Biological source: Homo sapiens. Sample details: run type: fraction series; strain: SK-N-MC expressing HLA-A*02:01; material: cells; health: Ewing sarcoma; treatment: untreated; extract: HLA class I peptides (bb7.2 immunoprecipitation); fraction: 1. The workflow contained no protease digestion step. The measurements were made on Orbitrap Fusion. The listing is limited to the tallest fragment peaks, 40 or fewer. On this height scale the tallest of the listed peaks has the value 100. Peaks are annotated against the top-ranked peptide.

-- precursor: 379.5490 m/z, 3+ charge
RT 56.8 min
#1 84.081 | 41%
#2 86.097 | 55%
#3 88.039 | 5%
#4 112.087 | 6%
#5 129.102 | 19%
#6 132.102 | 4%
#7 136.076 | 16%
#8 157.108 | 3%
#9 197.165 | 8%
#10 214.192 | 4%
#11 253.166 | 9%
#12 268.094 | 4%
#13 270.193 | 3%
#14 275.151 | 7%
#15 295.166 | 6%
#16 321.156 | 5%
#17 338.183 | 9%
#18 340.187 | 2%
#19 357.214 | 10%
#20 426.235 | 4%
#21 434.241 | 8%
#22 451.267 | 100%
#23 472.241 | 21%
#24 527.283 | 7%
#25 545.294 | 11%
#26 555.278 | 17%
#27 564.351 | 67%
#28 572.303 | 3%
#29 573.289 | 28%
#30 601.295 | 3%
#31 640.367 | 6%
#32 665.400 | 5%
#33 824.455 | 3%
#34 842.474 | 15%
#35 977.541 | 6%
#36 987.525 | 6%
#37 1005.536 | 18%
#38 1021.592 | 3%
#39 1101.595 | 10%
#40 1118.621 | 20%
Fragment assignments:
ion	m/z
y1 +L	132.10
y2 +Y	295.17
y3 +R	451.27
y4 +I	564.35
y5 +T	665.40
b3 +KID	357.21
b4 +D	472.24
b5 +T	573.29
b7 +IR	842.47
b8 +Y	1005.54
y3-NH3	434.24
b3-NH3	340.19
b5-H2O	555.28
b8-H2O	987.53
a2	214.19
a5	545.29
a8	977.54
IR internal	270.19
imm(K-NH3)	84.08
imm(L/I)	86.10
imm(D)	88.04
imm(R-NH3)	112.09
imm(Y)	136.08
ID: KIDDTIRYL (99%)
PTMs: none
Calculated monoisotopic mass: 1135.6237 Da
Cleavages seen: 6 of 8
Residues whose order the peaks leave open: K1-D3